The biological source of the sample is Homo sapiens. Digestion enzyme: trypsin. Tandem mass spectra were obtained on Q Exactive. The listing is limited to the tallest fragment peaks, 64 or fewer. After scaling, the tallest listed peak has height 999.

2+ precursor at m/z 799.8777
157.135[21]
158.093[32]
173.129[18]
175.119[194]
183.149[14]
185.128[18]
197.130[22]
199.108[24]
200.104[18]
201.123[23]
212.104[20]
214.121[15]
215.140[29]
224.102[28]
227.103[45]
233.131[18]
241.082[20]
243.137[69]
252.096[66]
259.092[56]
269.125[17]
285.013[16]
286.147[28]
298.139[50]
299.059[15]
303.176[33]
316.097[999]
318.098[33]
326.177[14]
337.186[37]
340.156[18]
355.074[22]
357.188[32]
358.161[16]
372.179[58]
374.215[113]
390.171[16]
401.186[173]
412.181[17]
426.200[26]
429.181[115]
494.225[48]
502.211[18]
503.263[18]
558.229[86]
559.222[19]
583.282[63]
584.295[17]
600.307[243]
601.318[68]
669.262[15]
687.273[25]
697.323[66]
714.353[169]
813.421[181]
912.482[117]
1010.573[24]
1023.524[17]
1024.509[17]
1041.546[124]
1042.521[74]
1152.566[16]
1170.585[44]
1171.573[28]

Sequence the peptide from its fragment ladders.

Neutral mass 1597.741 Da (precursor m/z 799.8777, 2+).

We read the y series from the C-terminus, starting from water plus a proton (19.018):
y1 175.119: +156.101 = R
y2 303.176: +128.057 = Q
y3 374.215: +71.039 = A
y4 503.263: +129.048 = E
y5 600.307: +97.044 = P
y6 714.353: +114.046 = N
y7 813.421: +99.068 = V
y8 912.482: +99.061 = V
y10 1170.585: +258.103 = tentatively E + E
Last y ion to whole peptide (MH+): 428.16 = a gap of unknown composition

With a proton (1.007) as the starting point, the b ladder from the N-terminus reads:
b(n) 316.097: +315.090 = a gap of unknown composition
b(n) 429.181: +113.084 = L/I
b(n) 558.229: +129.048 = E
b(n) 687.273: +129.044 = E

From these steps alone: (315.090 Da)LEEVVNPEAQR. Read L as L or I.

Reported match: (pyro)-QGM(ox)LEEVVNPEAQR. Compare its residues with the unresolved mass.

- (pyro)-QGM(ox): calculated 315.089, observed 315.090
Calculated mass 1597.741 Da; observed 1597.741 Da.

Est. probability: 0.99
Fragment assignments: 175.12: y1, 303.18: y2, 374.22: y3, 503.26: y4, 600.31: y5, 714.35: y6, 813.42: y7, 912.48: y8, 1041.55: y9, 1170.59: y10, 316.10: b3, 429.18: b4, 558.23: b5, 687.27: b6, 158.09: y1-NH3, 286.15: y2-NH3, 357.19: y3-NH3, 583.28: y5-NH3, 697.32: y6-NH3, 1023.52: y9-H2O, 1024.51: y9-NH3, 1152.57: y10-H2O, 252.10: b3-CH4SO, 494.23: b5-CH4SO, 669.26: b6-H2O, 401.19: a4, 199.11: int(PE-CO), 200.10: int(AQ), 212.10: int(NP), 214.12: int(VN), 215.14: int(LE-CO), 227.10: int(PE), 241.08: int(EE-H2O), 243.14: int(LE), 259.09: int(EE), 298.14: int(PEA), 358.16: int(EEV), 372.18: int(LEE), 390.17: int(M(ox)LE), 412.18: int(NPEA), 426.20: int(PEAQ)